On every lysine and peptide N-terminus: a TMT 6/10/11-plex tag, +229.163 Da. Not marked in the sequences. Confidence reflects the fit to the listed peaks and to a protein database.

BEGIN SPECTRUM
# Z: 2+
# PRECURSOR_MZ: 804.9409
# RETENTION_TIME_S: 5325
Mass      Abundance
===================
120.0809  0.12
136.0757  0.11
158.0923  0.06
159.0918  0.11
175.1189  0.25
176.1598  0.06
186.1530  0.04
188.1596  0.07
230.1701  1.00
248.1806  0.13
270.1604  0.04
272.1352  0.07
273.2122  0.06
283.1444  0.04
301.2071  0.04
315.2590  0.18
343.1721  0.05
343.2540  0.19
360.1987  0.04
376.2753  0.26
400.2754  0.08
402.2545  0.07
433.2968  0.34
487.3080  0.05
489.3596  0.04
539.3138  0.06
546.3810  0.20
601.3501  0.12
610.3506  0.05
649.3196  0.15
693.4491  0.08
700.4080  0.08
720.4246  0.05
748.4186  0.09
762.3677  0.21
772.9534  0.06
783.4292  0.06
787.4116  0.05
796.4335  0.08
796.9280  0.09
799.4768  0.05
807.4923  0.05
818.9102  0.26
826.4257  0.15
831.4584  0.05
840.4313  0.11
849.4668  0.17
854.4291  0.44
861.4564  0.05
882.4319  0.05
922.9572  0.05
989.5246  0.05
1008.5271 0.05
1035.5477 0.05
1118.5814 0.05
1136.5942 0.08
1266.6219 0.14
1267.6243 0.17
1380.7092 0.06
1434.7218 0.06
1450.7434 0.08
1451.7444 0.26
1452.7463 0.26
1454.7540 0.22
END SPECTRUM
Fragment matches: y1 +R (175.12), y3 +AN (360.20), y7 (861.46), y8 +F (1008.53), y11 +GSN (1266.62), b1 +L (343.25), b2 +G (400.28), b3 +S (487.31), b4 +N (601.35), b5 +F (748.42), b6 +T (849.47), b7 +W (1035.55), b8 +T (1136.59), y1-NH3 (158.09), y2-NH3 (272.14), y3-NH3 (343.17), b6-H2O (831.46), b8-H2O (1118.58), a1 (315.26), a5 (720.42), imm(F) (120.08), imm(W) (159.09), cleaved tag (230.17), y11 isotope (1267.62)
Possible identities:
#1 LGSNFTWTIANR | 99%
Mods: only the fixed ones
Elemental formula: C70[13C]4H114N19[15N]O20
Monoisotopic mass: 1607.8623 Da
Error: +3.1 ppm
Share of listed intensity explained: 41%
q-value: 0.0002

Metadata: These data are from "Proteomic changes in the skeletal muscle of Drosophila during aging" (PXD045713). The sample under study is from Drosophila melanogaster. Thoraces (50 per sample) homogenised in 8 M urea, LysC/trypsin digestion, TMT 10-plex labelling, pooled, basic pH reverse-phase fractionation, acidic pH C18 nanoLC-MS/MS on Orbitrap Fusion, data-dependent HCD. Recorded for this sample: run type: fraction series; strain: w1118; material: thorax (skeletal muscle), male; mixed conditions: age 1 week and 8 weeks; fraction: 12. Cleavage enzyme: trypsin. Acquisition: HCD on Orbitrap Fusion.